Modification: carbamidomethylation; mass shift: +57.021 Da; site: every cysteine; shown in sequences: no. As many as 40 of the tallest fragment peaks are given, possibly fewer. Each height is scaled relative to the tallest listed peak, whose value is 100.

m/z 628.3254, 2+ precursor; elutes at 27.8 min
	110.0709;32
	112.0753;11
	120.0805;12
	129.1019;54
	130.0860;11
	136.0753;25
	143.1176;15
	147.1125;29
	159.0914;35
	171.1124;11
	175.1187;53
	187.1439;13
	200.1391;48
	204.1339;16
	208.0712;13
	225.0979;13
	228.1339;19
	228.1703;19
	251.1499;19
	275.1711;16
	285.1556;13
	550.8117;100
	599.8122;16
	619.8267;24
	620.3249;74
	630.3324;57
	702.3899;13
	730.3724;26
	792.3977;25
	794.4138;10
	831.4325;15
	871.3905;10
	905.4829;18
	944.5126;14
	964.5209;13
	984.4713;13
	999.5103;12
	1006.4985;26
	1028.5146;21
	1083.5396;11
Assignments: 147.11: y1 | 204.13: y2 | 275.17: y3 | 1028.51: y10 | 228.13: b2 | 285.16: b3 | 129.10: y1-H2O | 130.09: y1-NH3 | 794.41: y8-CH4SO | 964.52: y10-CH4SO | 200.14: a2 | 110.07: imm H
Suggested sequence: NIGIM[+15.9949]AHIDAGK, probability 0.90
Calculated monoisotopic mass: 1254.6391 Da; Mass error: -2.2 ppm; Share of listed intensity explained: 29%; Bond coverage: 5 of 11; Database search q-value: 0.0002; Source protein: Elongation factor G (fusA, A0A0S3UJJ2)

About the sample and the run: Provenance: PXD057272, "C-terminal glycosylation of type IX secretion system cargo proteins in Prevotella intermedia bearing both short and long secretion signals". Organism(s): Prevotella intermedia ATCC 25611 = DSM 20706. Recorded for this sample: strain: ATCC 25611; medium: brain-heart infusion and tryptic soy broth with hemin, vitamin K and cysteine; time: 24 h growth. The protein sample was treated with trypsin for digestion. Mass spectrometer used: Orbitrap Fusion Lumos.